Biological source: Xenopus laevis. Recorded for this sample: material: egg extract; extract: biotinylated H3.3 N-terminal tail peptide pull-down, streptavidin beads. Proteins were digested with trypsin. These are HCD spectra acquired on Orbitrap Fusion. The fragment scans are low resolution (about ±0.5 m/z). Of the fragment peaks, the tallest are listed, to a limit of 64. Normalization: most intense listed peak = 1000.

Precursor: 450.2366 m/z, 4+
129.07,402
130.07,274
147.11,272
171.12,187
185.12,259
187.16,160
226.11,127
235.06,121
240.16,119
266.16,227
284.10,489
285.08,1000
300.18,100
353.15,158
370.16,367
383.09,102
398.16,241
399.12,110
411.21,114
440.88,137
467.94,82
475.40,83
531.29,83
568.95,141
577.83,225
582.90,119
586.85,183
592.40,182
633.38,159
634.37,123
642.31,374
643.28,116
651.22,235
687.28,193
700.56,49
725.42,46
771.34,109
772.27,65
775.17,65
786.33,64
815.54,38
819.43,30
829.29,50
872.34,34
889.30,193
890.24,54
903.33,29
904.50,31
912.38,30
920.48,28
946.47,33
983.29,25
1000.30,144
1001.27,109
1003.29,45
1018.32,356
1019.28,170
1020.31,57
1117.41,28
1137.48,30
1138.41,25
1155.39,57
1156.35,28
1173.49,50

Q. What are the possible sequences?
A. LGNLVENNERIFDHK - 99%

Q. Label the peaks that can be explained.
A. {"y1-H2O": 129.07, "y1": 147.11, "b2": 171.12, "y2-H2O": 266.16, "y2": 284.10, "b3": 285.08, "b4": 398.16, "y3": 399.12, "y9-H2O++": 577.83, "y9++": 586.85, "y10-H2O++ or y5-NH3": 642.31, "y10++": 651.22, "y6": 815.54, "b9": 983.29}

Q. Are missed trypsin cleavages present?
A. 1 in total, after R10.

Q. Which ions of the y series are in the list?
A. y1, y2, y3, y6, y9 and y10.